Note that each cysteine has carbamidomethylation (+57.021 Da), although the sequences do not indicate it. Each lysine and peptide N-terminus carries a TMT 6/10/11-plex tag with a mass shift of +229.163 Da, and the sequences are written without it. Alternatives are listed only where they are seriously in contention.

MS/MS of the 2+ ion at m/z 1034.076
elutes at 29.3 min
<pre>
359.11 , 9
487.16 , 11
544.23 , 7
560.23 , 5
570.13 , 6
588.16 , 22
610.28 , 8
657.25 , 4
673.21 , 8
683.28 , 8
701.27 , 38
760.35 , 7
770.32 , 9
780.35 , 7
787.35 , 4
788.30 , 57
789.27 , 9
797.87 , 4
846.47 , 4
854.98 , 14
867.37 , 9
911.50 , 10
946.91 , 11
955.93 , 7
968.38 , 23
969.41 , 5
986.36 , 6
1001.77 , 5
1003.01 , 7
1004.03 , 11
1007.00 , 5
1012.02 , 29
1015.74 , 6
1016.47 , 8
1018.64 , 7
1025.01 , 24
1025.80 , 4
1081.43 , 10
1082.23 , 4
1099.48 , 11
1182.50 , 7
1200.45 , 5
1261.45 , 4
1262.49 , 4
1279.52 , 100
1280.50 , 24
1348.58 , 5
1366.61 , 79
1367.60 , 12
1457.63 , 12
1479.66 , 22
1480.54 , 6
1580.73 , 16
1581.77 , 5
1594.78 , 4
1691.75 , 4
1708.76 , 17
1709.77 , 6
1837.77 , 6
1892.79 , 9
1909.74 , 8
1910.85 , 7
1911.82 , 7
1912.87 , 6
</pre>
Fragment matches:
| m/z | ion |
|---|---|
| 610.28 | y5+ |
| 780.35 | y7+ +GL |
| 1081.43 | y10+ +ITS |
| 1279.52 | y12+ +PT |
| 1366.61 | y13+ +S |
| 1479.66 | y14+ +L |
| 1580.73 | y15+ +T |
| 487.16 | b2+ +EQ |
| 588.16 | b3+ +T |
| 701.27 | b4+ +L |
| 788.30 | b5+ +S |
| 986.36 | b7+ +PT |
| 1099.48 | b8+ +I |
| 1200.45 | b9+ +T |
| 1457.63 | b12+ +SGL |
| 1594.78 | b13+ +H |
| 797.87 | b13++ |
| 911.50 | b15++ +NI |
| 1892.79 | b16+ +A |
| 946.91 | b16++ |
| 1262.49 | y12-NH3+ |
| 1348.58 | y13-H2O+ |
| 570.13 | b3-H2O+ |
| 683.28 | b4-H2O+ |
| 770.32 | b5-H2O+ |
| 560.23 | a3+ |
| 673.21 | a4+ |
| 760.35 | a5+ |
| 359.11 | y3+ or b1+ |
| 854.98 | y16++ or b14++ |
| 867.37 | y8+ or b6-H2O+ |
| 968.38 | y9+ or b7-H2O+ |
| 1708.76 | y16+ or b14+ |
| 1025.01 | p-H2O++ |
| 789.27 | b5+ iso1 |
| 1082.23 | y10+ iso1 |
| 1280.50 | y12+ iso1 |
| 1367.60 | y13+ iso1 |
| 1480.54 | y14+ iso1 |
| 1581.77 | y15+ iso1 |
What it could be: {"EQTLSPTITSGLHNIAR": "99%"}
Calculated monoisotopic mass: 2066.1323 Da; Backbone bonds with an ion: 12 of 16; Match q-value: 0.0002; Source protein: Protein transport protein Sec31A (SEC31A, O94979); Measured neutral mass: 2066.137 Da; Residues the ladder does not order: E1-Q2, P6-T7, G11-L12, N14-I15

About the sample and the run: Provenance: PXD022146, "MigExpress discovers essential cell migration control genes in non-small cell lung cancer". The sample was obtained from Homo sapiens. Experimental condition: material: cultured cells (cell lysate); medium: RPMI with 10% FBS. The protein sample was treated with trypsin for digestion. For these measurements the instrument was Orbitrap Fusion Lumos and fragmentation was done by CID. MS2 resolution: low (0.5 m/z tolerance).